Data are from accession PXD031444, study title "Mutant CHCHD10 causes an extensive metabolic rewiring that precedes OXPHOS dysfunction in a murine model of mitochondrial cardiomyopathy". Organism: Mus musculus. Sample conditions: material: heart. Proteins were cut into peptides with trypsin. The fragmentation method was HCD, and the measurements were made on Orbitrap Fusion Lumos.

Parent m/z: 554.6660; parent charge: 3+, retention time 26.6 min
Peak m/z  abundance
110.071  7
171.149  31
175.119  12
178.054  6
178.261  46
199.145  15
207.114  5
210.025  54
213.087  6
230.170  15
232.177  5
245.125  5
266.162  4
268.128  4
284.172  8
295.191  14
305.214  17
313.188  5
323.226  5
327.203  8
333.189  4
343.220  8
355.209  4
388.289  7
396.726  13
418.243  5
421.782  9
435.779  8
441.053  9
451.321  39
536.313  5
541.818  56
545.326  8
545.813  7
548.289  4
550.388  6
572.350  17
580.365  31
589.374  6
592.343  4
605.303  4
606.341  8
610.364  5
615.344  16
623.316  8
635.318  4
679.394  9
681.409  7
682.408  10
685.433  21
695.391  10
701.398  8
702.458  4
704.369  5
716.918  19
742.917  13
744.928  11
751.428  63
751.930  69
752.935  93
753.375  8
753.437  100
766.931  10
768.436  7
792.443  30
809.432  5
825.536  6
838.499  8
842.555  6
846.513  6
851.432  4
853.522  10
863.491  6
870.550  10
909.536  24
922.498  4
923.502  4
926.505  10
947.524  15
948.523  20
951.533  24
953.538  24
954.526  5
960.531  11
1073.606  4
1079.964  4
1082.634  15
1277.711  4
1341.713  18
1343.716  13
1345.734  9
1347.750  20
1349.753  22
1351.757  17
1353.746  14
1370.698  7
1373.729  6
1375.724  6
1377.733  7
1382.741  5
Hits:
  (tmtpro)-QRLPAPDEK(tmtpro)	almost certain, 99%
Modified residues: a TMTpro tag on the N-terminus and a TMTpro tag on K9
Molecular formula: C61[13C]14H126N16[15N]4O21
Calculated mass: 1660.9757 Da
Error: +0.3 ppm
Matched intensity: 24%
Bond coverage: 7 of 8
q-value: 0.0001
Observed mass: 1660.976 Da
Matched peaks: y_1 = 451.321, y_2 = 580.365, y_3 = 695.391, y_4 = 792.443, y_4 2+ = 396.726, y_5 = 863.491, y_6 = 960.531, y_7 = 1073.606, b_2 = 589.374, b_2 2+ = 295.191, b_3 = 702.458, b_5 = 870.550, b_5 2+ = 435.779, b_7 = 1082.634, b_7 2+ = 541.818, b_8 2+ = 606.341, b_2-NH3 = 572.350, b_3-NH3 = 685.433, b_3-NH3 2+ = 343.220, b_5-NH3 = 853.522, a_5 = 842.555, intact tag = 305.214